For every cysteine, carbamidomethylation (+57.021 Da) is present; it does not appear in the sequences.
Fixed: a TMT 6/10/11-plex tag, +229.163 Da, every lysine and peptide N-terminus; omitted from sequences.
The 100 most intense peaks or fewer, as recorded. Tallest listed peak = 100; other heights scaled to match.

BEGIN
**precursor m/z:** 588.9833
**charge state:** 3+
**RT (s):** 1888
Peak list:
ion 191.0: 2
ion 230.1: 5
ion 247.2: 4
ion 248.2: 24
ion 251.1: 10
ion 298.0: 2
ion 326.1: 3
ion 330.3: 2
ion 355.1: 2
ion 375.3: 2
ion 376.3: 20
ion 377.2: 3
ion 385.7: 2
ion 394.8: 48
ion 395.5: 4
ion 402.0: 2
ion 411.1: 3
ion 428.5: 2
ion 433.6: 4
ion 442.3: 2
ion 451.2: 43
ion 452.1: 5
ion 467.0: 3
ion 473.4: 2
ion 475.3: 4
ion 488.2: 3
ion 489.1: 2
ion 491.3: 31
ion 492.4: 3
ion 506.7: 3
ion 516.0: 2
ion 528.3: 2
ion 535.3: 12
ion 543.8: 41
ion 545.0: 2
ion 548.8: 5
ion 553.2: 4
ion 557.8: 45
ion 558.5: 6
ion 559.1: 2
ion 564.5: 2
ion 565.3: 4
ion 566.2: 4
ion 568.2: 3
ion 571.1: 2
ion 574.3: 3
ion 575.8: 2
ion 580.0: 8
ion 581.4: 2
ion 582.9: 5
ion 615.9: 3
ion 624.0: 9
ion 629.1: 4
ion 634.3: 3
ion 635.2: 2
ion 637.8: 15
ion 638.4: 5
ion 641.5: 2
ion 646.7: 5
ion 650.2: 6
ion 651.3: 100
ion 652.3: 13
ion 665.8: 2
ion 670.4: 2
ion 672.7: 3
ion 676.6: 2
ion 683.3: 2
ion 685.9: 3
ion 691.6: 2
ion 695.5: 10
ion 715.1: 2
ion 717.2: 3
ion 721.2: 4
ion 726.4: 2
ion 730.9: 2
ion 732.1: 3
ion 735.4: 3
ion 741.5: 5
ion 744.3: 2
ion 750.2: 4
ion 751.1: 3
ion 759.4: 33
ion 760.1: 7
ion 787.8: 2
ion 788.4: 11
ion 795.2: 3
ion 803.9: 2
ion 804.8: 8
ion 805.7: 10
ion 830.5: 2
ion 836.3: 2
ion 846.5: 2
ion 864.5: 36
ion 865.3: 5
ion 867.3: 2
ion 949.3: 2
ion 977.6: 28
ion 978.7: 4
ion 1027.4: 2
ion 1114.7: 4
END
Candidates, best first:
* FASLSELHCDK 0.99
Elemental formula: C72[13C]8H127N17[15N]2O23S
Theoretical neutral mass: 1763.9282 Da
Intensity explained: 55%
Bonds covered: 7 of 10
Measured neutral mass: 1763.928 Da
Marked peaks: y3 (651.3) | y4++ (394.8) | b8++ (557.8) | y5++ (451.2) | b6 (864.5) | y2 (491.3) | b7 (977.6) | y1 (376.3) | b9++ (637.8) | y3 isotope (652.3) | b3 (535.3) | y4 (788.4) | b10++ (695.5) | b6 isotope (865.3) | b7 isotope (978.7) | b8 (1114.7) | b5 (735.4) | y3-NH3 (634.3) | y2 isotope (492.4) | y8++ (615.9)

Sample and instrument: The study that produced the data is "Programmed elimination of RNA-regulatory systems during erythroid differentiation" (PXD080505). Species in the dataset: Homo sapiens and Mus musculus. Proteolysis: trypsin. Fragmentation type: CID. Fragment m/z values are accurate only to about 0.5.